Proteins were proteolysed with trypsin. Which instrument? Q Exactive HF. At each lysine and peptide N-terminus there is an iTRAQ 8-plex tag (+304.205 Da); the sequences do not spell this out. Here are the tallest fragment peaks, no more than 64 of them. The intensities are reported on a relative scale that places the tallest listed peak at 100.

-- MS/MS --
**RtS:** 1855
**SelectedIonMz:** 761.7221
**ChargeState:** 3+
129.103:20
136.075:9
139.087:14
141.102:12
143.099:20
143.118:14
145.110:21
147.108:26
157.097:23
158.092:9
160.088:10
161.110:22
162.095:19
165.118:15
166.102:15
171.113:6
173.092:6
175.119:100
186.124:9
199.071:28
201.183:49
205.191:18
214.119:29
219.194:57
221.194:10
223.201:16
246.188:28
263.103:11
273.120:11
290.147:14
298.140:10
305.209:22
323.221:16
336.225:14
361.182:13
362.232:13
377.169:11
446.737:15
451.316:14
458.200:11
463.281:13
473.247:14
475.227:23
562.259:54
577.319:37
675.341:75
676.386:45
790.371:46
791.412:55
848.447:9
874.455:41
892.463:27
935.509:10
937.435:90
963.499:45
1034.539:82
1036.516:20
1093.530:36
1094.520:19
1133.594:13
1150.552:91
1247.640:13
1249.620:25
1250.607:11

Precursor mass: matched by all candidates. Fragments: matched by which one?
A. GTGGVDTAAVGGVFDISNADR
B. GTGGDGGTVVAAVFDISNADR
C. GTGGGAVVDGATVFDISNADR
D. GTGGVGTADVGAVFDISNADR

A: GTGGVDTAAVGGVFDISNADR. Matched b and y fragment ions: 22 for A, 13 for B, 13 for C and 14 for D.

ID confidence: high, 99%
Fragment annotation:
129.103,int(GV-CO)
143.118,int(AV-CO)
157.097,int(GV)
158.092,y1-NH3
171.113,int(AV)
173.092,int(TA)
175.119,y1
214.119,int(GGV)
263.103,int(FD)
273.120,y2-NH3
290.147,y2
361.182,y3
362.232,b1
458.200,y4-NH3
463.281,b2
475.227,y4
562.259,y5
577.319,b4
675.341,y6
676.386,b5
790.371,y7
791.412,b6
874.455,b7-H2O
892.463,b7
935.509,a8
937.435,y8
963.499,b8
1034.539,b9
1036.516,y9
1093.530,y10
1133.594,b10
1150.552,y11
1247.640,b12
1249.620,y12